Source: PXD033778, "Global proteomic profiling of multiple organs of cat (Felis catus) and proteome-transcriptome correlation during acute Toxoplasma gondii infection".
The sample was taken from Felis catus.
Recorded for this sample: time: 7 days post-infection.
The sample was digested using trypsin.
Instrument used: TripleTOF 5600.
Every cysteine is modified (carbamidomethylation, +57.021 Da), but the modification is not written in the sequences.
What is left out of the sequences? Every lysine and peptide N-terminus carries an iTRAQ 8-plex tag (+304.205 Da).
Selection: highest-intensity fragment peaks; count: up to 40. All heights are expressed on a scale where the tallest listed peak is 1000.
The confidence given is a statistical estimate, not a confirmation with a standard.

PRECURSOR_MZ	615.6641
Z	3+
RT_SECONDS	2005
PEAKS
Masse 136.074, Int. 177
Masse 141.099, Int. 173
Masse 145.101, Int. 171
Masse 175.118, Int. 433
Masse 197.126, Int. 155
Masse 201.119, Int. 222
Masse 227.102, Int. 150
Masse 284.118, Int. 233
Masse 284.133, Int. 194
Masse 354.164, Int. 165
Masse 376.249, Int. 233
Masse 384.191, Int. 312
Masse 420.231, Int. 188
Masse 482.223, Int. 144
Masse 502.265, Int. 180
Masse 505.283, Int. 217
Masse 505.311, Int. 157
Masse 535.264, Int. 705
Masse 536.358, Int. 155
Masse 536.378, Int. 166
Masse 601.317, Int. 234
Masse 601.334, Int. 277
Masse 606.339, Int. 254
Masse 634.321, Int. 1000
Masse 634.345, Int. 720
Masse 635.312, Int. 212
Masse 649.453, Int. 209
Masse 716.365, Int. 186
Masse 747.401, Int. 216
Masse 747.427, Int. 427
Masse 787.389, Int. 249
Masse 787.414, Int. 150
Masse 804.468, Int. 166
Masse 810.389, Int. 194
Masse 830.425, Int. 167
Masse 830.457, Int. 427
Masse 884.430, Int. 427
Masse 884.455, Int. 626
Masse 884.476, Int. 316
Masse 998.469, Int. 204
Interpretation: AEEITIPADVTPER [confident, 99%]
Modifications: only the fixed ones
Chemical formula: C73[13C]7H133N20[15N]O28
Matched intensity: 42%
Bonds covered: 10 of 13
Measured neutral mass: 1843.970 Da
Annotated peaks: 175.118 [y1], 502.265 [y4], 601.334 [y5], 716.365 [y6], 787.389 [y7], 884.455 [y8], 606.339 [y11^2+], 376.249 [b1], 505.283 [b2], 634.345 [b3], 747.427 [b4], 384.191 [y3-NH3], 830.457 [b5-H2O], 227.102 [PE internal]